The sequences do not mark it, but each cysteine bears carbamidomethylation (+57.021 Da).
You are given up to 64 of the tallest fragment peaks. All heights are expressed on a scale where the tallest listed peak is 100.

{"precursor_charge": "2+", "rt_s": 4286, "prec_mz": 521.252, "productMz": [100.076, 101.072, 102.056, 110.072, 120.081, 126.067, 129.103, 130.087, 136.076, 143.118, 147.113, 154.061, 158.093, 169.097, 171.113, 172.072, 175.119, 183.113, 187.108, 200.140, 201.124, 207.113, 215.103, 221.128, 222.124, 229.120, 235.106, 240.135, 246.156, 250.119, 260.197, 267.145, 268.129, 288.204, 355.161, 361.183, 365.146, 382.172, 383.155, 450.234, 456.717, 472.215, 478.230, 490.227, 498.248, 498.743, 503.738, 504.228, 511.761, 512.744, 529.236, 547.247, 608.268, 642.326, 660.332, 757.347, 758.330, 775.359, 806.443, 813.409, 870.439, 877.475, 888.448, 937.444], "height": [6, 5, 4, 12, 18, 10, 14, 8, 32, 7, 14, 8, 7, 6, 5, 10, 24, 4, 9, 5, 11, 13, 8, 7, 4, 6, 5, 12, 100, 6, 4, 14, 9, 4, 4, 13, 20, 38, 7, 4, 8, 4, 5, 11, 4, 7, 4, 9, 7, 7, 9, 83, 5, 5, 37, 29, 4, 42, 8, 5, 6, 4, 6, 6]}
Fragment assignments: -
Likeliest peptide: no confident match
Observed mass: 1040.489 Da

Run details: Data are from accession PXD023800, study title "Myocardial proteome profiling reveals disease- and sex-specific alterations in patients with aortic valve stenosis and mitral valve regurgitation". Species sampled: Homo sapiens. Sample conditions: run type: pooled QC; method: Q Exactive HF-X, label-free data-dependent acquisition, unfractionated. The proteins underwent trypsin digestion. Fragmentation was done with HCD.